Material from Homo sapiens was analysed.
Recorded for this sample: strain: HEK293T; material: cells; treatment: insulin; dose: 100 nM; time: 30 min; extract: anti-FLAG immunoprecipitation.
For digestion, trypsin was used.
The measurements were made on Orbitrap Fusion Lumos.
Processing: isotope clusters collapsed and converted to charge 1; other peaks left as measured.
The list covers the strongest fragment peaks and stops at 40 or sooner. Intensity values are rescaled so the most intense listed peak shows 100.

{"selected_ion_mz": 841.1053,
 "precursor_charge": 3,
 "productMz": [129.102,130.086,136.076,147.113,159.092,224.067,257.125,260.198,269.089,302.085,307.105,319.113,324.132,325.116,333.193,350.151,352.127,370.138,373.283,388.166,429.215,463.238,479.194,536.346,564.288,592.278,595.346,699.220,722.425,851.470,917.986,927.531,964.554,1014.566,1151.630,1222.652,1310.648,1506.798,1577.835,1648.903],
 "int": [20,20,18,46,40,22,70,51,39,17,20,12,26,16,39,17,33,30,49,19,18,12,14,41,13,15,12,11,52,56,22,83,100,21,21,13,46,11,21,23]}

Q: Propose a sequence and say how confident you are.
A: AGQMVTVWAAGAGVAHSPPSTLVWK - 99%

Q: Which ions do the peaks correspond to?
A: {"y1-H2O": 129.102, "y1-NH3": 130.086, "y1": 147.113, "Imm-W": 159.092, "b3": 257.125, "y2": 333.193, "b4": 388.166, "internal-PPSTLV": 595.346, "y18++": 917.986, "y8": 927.531, "y9": 1014.566, "y10": 1151.630, "y11": 1222.652, "y15": 1506.798, "y16": 1577.835, "y17": 1648.903}

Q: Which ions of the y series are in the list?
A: y1, y2, y8, y9, y10, y11, y15, y16, y17 and y18.